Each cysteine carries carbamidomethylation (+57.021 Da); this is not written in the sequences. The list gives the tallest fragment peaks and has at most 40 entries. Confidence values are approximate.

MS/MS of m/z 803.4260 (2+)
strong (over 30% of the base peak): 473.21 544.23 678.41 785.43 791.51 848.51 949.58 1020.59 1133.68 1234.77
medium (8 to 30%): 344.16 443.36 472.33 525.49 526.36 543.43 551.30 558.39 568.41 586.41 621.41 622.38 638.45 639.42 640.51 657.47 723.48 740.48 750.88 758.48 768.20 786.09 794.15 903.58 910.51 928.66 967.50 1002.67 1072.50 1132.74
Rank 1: TGNVTLATGIGSTTANK
Certainty: firm, 99%
Competing matches: none
PTMs: none
Molecular formula: C66H116N20O26
Calculated mass: 1604.8370 Da
Precursor mass error: +0.3 ppm
Cleavages seen: 9 of 16
Neutral mass: 1604.837 Da
Fragment annotation: 473.21 b5 | 558.39 a6 | 568.41 b6-18 | 586.41 b6 | 621.41 y6 | 622.38 y6 13C | 639.42 b7-18 | 640.51 b7-18 13C | 657.47 b7 | 678.41 y7 | 740.48 b8-18 | 758.48 b8 | 791.51 y8 | 848.51 y9 | 910.51 b10-18 | 928.66 b10 | 949.58 y10 | 967.50 b11-18 | 1002.67 y11-18 | 1020.59 y11 | 1072.50 b12 | 1133.68 y12 | 1234.77 y13

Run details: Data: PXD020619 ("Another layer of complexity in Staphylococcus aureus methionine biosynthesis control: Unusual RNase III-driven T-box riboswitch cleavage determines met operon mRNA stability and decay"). The sample was obtained from Staphylococcus aureus subsp. aureus str. Newman. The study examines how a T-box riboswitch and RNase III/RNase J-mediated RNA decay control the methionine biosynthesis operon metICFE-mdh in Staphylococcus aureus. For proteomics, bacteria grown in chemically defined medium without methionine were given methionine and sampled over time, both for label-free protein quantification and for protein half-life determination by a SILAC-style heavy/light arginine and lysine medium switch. Recorded for this sample: strain: Newman; material: cells; medium: chemically defined medium without methionine; treatment: methionine addition after methionine deprivation; dose: 10 mM methionine. The digest was prepared with trypsin. Expect fragment mass errors of up to 0.5 m/z.